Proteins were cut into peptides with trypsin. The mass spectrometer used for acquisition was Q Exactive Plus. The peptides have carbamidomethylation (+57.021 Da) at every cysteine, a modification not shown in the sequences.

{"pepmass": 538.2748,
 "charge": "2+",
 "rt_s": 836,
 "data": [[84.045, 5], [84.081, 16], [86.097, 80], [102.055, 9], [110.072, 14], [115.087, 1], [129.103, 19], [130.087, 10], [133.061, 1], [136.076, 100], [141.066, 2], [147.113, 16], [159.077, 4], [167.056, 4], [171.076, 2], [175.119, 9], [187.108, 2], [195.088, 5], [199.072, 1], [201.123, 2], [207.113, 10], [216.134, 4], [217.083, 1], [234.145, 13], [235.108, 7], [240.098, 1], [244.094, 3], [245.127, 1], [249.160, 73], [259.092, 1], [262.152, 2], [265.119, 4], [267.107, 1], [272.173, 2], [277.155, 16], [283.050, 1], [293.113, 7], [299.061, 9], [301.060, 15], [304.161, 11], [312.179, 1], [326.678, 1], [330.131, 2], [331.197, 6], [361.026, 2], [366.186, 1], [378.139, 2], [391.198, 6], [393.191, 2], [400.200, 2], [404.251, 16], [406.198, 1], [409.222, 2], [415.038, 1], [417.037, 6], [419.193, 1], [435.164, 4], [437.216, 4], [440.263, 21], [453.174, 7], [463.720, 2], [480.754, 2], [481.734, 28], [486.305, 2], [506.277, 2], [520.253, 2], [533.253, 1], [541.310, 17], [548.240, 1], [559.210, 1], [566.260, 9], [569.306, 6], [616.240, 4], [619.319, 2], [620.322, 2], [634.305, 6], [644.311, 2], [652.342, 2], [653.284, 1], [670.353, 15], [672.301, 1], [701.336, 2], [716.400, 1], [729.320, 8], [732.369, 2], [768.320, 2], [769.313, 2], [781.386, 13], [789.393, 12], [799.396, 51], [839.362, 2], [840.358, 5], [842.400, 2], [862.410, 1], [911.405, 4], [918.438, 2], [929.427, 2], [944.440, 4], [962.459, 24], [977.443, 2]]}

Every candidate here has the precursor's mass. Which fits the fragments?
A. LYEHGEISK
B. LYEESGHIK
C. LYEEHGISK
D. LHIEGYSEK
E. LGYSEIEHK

C, namely LYEEHGISK. Per candidate, the matched b and y ions number 12 for A, 10 for B, 14 for C, 4 for D and 4 for E.

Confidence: confident, 99%
Ions assigned:
147.113 → y1
234.145 → y2
404.251 → y4
541.310 → y5
670.353 → y6
799.396 → y7
400.200 → y7++
962.459 → y8
481.734 → y8++
277.155 → b2
406.198 → b3
672.301 → b5
729.320 → b6
842.400 → b7
129.103 → y1-H2O
130.087 → y1-NH3
216.134 → y2-H2O
262.152 → y5-H2O++
652.342 → y6-H2O
326.678 → y6-H2O++
781.386 → y7-H2O
391.198 → y7-H2O++
944.440 → y8-H2O
249.160 → a2
195.088 → int(HG)
201.123 → int(IS)
259.092 → int(EE)
265.119 → int(YE-CO)
267.107 → int(EH)
293.113 → int(YE)
437.216 → int(EHGI)
453.174 → int(EEHG)
84.045 → imm E-H2O
84.081 → imm K-NH3
86.097 → imm L/I
102.055 → imm E
110.072 → imm H
136.076 → imm Y